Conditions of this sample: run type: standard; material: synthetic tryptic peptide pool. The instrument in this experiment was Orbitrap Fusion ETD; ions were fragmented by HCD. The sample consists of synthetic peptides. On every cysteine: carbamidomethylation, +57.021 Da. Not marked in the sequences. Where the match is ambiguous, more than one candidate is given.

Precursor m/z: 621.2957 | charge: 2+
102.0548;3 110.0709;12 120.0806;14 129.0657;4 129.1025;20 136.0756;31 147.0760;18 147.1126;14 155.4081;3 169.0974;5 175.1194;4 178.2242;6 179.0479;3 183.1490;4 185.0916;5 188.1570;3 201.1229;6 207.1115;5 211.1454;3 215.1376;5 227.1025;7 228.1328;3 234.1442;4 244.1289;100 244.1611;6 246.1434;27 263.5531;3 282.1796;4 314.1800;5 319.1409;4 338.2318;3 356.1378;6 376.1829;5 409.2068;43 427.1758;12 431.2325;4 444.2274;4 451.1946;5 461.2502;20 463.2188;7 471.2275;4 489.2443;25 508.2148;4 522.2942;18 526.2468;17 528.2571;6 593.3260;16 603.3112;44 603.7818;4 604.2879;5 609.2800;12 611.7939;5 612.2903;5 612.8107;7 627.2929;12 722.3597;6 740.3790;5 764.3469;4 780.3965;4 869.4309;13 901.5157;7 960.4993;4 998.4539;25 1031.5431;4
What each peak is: y1 +Q (147.0760) | y2 +P (244.1289) | b3 +MSH (356.1378) | b4 +A (427.1758) | b5 +V (526.2468) | b6 +T (627.2929) | b7 +I (740.3790) | b8 +E (869.4309) | b9 +E (998.4539) | y1-H2O (129.0657) | y2-NH3 (227.1025) | b6-H2O (609.2800) | b7-H2O (722.3597) | parent-H2O^2+ (612.2903) | Imm-E (102.0548) | Imm-H (110.0709)
Proposed peptides:
* MSHAVTIEEPQ (99%)
Molecular formula: C52H84N14O19S
Matched intensity: 37%
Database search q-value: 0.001
Observed mass: 1240.577 Da
Termini: one end was not made by the enzyme
Residues whose order the peaks leave open: M1-H3